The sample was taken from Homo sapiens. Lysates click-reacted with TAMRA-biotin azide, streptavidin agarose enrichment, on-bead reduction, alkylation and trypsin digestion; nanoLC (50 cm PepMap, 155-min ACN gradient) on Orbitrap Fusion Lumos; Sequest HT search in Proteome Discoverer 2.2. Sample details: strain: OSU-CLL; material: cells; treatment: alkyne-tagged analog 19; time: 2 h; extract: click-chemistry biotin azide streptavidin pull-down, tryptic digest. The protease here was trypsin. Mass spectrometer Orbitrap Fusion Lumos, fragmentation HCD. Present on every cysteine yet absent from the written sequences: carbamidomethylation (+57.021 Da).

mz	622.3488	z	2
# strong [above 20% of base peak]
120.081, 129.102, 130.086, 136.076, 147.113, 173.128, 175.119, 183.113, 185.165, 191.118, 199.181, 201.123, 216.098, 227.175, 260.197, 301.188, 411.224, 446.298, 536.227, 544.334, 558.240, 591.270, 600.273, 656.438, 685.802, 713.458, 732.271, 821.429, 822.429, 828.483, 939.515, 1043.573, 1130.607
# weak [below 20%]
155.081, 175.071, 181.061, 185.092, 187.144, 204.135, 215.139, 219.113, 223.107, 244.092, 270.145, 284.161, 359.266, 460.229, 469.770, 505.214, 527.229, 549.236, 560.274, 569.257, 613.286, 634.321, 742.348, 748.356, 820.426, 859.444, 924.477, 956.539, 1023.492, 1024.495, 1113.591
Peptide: ISSQDGPLSVLK
Probability: 99%
Runners-up: none
Elemental formula: C54H94N14O19
Mass error: +0.9 ppm
Explained intensity: 43%
Bonds covered: 10 of 11
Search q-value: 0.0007
Protein's organism: Homo sapiens
Peptide ends: one end was not made by the enzyme
Residues whose order the peaks leave open: P7-L8
Annotation: y(7)+ = 713.458, y(8)+ = 828.483, y(1)+ = 147.113, y(1)-H2O+ = 129.102, y(11)+ = 1130.607, b(2)+ = 201.123, a(2)+ = 173.128, y(10)+ = 1043.573, y(4)+ = 446.298, y(2)+ = 260.197, y(1)-NH3+ = 130.086, y(9)-NH3+ = 939.515, y(6)+ = 656.438, b(2)-H2O+ = 183.113, y(9)+ = 956.539, y(9)-H2O++ = 469.770, y(3)+ = 359.266, b(3)-H2O+ = 270.145